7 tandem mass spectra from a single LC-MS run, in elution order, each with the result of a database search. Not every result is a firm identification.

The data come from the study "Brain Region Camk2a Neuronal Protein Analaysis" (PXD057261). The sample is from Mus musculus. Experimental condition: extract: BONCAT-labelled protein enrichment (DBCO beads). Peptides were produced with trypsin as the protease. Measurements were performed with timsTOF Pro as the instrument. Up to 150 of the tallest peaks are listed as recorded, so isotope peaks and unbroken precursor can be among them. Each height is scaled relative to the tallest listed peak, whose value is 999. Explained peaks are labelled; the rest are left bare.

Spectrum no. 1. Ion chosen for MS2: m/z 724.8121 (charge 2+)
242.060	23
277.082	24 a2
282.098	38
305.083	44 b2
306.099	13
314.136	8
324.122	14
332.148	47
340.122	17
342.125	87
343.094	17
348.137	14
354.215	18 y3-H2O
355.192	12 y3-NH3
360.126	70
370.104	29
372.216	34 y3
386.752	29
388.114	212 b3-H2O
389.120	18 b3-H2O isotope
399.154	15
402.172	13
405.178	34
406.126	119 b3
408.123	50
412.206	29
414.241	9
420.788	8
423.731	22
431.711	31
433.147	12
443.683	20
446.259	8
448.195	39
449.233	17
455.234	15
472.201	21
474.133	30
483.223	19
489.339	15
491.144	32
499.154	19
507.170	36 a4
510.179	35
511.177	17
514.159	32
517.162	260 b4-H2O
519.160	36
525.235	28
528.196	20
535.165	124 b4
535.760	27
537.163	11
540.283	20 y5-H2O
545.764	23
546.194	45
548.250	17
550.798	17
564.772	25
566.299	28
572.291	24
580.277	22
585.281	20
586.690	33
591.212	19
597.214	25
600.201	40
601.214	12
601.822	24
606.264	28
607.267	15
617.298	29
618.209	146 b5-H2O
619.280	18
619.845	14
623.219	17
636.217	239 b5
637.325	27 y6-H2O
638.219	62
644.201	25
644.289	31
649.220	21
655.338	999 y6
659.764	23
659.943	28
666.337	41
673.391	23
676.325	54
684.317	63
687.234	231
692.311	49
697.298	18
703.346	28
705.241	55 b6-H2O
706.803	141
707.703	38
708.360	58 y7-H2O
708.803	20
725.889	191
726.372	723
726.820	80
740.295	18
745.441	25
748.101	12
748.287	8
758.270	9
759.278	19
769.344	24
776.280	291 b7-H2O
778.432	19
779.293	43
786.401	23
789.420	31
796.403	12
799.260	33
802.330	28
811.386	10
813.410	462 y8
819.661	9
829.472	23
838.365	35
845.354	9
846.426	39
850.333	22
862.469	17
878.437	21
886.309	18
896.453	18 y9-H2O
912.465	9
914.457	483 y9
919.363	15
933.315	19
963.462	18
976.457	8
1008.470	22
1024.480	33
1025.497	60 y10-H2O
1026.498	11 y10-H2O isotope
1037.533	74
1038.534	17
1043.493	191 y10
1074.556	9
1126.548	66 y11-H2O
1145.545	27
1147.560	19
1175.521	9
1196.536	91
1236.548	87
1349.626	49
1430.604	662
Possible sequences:
1. [Formyl]-M[Oxidation]ETETSAPGEQPK [0.40]

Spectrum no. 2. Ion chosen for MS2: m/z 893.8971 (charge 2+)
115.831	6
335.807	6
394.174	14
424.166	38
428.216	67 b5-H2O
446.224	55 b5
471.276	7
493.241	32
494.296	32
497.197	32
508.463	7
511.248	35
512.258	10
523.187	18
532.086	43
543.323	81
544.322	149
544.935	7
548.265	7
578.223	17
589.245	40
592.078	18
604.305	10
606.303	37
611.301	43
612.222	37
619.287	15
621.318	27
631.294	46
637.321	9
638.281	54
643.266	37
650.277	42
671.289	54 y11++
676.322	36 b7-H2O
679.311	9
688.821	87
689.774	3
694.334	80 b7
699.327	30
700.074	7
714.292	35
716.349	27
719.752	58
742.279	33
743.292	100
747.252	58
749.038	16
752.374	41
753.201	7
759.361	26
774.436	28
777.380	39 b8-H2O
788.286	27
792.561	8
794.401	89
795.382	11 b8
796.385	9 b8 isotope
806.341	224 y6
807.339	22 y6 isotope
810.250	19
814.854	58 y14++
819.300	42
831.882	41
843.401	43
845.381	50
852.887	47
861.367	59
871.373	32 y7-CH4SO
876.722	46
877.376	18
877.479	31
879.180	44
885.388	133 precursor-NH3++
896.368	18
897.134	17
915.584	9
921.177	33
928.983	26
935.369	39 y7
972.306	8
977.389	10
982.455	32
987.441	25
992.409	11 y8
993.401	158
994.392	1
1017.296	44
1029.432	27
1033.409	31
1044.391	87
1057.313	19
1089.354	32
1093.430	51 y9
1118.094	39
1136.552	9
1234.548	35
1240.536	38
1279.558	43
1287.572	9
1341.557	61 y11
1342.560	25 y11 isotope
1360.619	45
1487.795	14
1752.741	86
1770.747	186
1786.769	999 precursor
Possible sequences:
1. ASSVTTFTGEP[Oxidation]NM[Oxidation]C[Carbamidomethyl]PR [0.20]
2. ASSVTTFTGEPNM[Oxidation]C[Carbamidomethyl]P[Oxidation]R [0.20]
Too few site-determining ions to place the modification firmly.

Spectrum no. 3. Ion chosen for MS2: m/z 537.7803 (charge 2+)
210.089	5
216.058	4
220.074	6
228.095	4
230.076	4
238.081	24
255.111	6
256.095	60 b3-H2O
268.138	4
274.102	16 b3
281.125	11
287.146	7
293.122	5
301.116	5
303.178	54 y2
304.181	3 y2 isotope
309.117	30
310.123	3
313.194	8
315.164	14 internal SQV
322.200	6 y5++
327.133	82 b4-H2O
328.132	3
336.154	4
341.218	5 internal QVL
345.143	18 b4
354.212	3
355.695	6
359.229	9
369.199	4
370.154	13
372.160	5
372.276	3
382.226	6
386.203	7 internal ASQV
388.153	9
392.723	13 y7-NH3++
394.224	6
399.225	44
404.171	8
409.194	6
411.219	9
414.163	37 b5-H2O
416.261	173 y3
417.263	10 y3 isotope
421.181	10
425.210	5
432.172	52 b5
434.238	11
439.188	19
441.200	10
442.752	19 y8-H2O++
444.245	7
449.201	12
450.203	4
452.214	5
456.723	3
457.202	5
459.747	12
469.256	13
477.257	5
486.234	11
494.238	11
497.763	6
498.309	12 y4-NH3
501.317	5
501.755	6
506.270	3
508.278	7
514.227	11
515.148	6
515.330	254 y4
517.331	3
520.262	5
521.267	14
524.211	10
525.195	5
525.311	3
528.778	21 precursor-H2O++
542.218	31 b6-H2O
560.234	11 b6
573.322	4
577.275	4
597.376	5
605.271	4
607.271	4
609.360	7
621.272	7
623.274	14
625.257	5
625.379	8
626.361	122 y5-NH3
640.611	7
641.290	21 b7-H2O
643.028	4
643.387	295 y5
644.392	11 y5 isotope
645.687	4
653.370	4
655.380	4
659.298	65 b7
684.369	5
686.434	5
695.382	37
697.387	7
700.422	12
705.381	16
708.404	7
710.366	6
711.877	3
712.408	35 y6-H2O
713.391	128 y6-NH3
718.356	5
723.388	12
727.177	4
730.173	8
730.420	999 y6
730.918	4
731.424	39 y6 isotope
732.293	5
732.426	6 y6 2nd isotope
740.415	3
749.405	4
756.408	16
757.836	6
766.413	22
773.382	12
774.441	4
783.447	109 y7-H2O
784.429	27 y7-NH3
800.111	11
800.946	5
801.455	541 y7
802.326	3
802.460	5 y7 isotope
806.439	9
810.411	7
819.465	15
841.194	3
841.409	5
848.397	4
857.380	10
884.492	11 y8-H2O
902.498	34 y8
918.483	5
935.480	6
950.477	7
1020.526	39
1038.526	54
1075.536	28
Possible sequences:
1. [Formyl]-GSTASQVLQR [0.85]
Modifications: formylation on the N-terminus
Mass error: -0.5 ppm
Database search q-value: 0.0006
Order not shown by the fragments: G1-S2, Q9-R10

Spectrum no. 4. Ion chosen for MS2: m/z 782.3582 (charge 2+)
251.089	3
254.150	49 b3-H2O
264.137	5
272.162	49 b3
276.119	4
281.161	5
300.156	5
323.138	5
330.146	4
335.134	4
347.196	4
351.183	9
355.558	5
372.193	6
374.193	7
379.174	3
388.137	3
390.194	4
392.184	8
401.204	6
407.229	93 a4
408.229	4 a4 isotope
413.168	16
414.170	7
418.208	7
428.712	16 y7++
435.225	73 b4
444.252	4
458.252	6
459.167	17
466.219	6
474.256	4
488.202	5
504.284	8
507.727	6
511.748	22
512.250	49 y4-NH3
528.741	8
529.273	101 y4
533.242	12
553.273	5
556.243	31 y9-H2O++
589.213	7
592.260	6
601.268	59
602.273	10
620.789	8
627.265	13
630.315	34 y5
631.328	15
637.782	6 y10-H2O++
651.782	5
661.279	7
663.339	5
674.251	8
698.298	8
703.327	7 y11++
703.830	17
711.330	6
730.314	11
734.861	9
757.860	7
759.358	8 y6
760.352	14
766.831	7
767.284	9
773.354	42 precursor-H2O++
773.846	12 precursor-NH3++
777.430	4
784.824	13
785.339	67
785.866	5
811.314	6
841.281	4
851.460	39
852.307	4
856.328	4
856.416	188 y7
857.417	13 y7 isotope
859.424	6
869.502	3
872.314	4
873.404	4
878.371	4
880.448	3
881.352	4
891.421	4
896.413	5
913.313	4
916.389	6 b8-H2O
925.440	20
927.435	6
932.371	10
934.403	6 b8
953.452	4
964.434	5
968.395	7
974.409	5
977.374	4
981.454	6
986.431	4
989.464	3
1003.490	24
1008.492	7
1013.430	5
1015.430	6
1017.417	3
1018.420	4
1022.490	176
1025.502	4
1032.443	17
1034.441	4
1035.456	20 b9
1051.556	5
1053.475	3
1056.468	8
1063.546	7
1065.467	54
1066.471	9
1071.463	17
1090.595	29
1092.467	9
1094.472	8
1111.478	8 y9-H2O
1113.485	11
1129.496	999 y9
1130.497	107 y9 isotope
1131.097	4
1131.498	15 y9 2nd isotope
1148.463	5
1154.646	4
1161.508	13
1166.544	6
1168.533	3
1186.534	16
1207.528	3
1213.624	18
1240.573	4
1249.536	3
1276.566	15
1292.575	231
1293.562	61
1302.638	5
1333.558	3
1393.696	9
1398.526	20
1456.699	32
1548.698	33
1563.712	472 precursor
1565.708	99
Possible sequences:
1. ASLYP[Oxidation]C[Carbamidomethyl]PETPQER [0.40]

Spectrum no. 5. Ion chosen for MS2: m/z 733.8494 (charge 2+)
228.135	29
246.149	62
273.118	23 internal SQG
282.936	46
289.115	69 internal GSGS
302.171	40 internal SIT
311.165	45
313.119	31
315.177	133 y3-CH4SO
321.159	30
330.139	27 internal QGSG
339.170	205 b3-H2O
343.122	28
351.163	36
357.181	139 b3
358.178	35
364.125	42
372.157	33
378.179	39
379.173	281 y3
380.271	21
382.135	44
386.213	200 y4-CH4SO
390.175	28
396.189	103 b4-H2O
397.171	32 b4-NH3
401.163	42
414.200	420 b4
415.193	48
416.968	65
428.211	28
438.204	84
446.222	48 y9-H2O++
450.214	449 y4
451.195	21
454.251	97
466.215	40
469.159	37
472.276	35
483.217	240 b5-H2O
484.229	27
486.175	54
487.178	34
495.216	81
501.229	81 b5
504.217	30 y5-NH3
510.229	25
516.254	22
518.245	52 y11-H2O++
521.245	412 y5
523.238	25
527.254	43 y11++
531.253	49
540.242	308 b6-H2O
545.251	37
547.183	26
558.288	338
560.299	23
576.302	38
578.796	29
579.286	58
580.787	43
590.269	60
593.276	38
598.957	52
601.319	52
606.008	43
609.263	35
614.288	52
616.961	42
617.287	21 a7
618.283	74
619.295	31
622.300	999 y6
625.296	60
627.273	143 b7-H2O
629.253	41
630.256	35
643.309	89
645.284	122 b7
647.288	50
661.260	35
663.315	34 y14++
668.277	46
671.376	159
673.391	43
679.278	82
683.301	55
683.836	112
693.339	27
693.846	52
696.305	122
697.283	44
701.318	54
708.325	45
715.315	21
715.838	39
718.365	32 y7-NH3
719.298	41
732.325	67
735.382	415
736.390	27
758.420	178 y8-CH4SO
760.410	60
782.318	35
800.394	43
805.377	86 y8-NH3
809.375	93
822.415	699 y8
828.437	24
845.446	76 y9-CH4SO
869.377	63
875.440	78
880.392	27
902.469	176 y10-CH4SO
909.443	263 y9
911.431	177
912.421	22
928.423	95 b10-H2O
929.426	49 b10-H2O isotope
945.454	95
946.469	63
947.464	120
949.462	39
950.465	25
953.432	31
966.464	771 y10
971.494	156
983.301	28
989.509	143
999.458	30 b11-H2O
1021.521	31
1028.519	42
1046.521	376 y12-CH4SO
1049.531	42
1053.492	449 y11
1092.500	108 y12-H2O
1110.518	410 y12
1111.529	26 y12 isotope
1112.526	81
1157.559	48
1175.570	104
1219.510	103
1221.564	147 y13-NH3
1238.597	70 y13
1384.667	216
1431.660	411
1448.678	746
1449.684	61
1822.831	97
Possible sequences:
1. [Formyl]-LSQGSGSSITAAGM[Oxidation]R [0.85]
Modifications: formylation on the N-terminus and oxidation on M14
Mass error: +0.8 ppm
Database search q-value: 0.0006
Order not shown by the fragments: S8-I9, G13-R15

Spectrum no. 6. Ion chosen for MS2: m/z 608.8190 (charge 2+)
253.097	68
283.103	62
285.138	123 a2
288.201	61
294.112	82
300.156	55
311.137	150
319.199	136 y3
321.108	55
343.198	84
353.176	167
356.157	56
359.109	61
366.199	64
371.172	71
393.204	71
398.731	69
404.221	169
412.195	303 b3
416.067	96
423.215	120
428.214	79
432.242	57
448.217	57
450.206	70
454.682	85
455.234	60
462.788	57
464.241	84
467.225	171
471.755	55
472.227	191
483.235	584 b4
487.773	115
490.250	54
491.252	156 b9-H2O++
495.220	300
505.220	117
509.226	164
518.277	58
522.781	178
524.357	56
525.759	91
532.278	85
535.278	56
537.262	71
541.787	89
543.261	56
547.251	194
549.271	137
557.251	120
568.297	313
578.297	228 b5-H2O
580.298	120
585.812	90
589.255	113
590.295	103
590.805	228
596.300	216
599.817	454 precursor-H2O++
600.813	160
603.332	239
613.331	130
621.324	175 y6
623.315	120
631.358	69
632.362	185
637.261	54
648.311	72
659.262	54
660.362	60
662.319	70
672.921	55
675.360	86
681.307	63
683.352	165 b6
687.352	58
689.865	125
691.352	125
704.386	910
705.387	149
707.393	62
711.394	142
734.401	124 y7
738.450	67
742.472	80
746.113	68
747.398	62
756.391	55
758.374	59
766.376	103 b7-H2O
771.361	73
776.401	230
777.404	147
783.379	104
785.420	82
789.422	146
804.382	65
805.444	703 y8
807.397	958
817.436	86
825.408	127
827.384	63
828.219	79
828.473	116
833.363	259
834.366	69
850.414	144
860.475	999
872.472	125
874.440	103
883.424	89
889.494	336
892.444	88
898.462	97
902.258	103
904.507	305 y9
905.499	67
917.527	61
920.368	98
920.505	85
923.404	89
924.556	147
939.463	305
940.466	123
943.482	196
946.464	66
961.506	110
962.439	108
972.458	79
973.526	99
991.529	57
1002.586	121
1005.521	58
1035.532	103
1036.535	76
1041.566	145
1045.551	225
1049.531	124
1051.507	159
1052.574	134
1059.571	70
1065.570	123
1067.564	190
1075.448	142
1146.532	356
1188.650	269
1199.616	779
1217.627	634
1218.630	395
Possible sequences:
1. [Formyl]-HFVALSTNTAK [0.80]

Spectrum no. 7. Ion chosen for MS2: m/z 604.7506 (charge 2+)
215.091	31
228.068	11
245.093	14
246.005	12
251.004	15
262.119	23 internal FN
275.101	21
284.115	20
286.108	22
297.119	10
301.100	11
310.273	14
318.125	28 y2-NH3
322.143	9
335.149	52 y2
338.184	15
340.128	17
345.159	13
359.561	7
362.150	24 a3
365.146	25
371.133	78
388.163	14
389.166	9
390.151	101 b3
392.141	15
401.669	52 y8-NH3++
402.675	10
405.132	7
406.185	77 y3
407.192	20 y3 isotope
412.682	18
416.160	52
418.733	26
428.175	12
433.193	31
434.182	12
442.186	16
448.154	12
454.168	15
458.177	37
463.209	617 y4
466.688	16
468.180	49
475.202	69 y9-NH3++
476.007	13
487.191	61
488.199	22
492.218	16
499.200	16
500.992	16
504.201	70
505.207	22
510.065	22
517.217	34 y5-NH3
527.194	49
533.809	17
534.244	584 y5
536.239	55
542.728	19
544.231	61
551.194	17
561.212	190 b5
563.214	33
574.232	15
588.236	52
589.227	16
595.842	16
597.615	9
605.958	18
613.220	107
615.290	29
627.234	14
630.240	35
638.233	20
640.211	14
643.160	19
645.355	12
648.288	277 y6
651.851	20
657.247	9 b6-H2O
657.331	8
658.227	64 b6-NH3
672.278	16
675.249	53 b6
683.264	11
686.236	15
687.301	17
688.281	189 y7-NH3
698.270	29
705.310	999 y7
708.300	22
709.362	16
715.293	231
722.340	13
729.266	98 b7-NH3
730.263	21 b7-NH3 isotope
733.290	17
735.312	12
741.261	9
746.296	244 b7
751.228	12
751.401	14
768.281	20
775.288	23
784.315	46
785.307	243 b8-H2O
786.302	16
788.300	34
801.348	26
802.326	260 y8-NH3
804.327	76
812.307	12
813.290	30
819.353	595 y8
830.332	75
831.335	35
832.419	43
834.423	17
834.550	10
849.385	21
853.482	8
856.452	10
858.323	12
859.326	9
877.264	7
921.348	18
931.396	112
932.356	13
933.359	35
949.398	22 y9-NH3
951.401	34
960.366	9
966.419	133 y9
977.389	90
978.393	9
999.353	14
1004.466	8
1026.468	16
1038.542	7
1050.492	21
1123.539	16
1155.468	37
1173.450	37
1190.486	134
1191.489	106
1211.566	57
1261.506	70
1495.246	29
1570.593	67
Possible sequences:
1. C[Pyro-carbamidomethyl]VFNGNAGAC[Carbamidomethyl]R [0.75]